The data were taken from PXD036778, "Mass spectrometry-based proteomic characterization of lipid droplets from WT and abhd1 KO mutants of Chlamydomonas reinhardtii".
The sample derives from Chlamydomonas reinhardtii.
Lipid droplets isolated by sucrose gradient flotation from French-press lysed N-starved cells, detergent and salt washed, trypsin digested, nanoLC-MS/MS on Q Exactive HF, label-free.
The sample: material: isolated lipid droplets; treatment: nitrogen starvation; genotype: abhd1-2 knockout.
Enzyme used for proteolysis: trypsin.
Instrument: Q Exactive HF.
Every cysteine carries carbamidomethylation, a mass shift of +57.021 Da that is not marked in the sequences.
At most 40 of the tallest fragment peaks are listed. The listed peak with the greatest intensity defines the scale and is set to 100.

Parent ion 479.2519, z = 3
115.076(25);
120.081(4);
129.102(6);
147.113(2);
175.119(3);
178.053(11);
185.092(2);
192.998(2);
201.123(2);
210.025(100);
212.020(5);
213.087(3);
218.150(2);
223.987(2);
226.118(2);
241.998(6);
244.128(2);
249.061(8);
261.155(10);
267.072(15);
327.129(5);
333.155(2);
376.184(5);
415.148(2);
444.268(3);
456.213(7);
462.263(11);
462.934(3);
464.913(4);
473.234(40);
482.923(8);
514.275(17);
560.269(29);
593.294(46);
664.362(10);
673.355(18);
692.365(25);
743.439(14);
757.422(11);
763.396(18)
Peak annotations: 147.113 -> y1, 261.155 -> y2, 376.184 -> y3, 473.234 -> y4, 560.269 -> y5, 673.355 -> y6, 593.294 -> b5, 692.365 -> b6, 763.396 -> b7, 129.102 -> y1-18, 244.128 -> y2-17, 456.213 -> y4-17, 185.092 -> int. SP, 201.123 -> int. LS, 213.087 -> int. PD, 327.129 -> int. PDN
Peptide call: KYSVDVALSPDNK
Probability correct: 99%
Other possibilities: none
Precursor mass error: -1.1 ppm
Matched intensity: 45%
Backbone bonds with an ion: 8 of 12
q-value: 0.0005
Protein: Uncharacterized protein (CHLRE_05g241950v5, A8I528)
Location: 67-79
Organism: Chlamydomonas reinhardtii
Residues whose order the peaks leave open: K1-D5